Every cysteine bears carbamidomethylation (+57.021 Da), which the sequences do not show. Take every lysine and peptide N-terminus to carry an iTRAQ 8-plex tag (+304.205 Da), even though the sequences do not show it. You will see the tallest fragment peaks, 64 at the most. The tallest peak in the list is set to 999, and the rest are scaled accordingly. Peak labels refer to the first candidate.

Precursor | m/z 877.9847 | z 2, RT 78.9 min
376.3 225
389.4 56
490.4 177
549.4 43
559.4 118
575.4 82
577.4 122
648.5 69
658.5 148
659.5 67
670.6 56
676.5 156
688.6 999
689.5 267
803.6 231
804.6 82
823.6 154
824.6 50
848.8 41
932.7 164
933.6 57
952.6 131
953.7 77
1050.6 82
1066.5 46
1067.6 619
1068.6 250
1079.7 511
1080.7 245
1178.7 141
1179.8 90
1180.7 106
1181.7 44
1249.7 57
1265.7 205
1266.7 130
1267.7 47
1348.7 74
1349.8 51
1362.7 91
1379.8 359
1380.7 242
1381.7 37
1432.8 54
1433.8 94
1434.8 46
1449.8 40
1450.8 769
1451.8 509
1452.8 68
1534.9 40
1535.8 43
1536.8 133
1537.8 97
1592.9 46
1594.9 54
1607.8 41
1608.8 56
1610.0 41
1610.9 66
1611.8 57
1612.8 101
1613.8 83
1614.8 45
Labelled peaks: b1 at 376.3, y3 at 389.4, b2 at 490.4, a3 at 549.4, b3-H2O at 559.4, y5 at 575.4, b3 at 577.4, a4 at 648.5, b4-H2O at 658.5, y6-H2O at 670.6, b4 at 676.5, y6 at 688.6, y6 13C at 689.5, y7 at 803.6, y7 13C at 804.6, b5 at 823.6, b5 13C at 824.6, y8 at 932.7, y8 13C at 933.6, b6 at 952.6, b6 13C at 953.7, b7-NH3 at 1050.6, b7 at 1067.6, b7 13C at 1068.6, y9 at 1079.7, y9 13C at 1080.7, y10 at 1178.7, y10 13C at 1179.8, b8 at 1180.7, b8 13C at 1181.7, b9-H2O at 1249.7, y11 at 1265.7, y11 13C at 1266.7, b9 at 1267.7, b10-H2O at 1348.7, y12-NH3 at 1362.7, y12 at 1379.8, y12 13C at 1380.7, b11-H2O at 1449.8, b11-NH3 at 1450.8, b11-NH3 13C at 1451.8
ID: ANSVFEDLSVTLR
Confidence: 0.99
Modified residues: only the fixed ones
Monoisotopic mass: 1753.9517 Da
Matched intensity: 85%
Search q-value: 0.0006
Source protein: Renin receptor (Atp6ap2, Q6AXS4)
Location: 141-153

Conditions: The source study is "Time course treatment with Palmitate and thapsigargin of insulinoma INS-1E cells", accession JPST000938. The sample was sourced from Rattus rattus. Recorded for this sample: material: INS-1E insulinoma cells; strain: INS-1E. Proteolysis: trypsin. Measured on LTQ Orbitrap Velos (CID). MS2 resolution: low (0.5 m/z tolerance).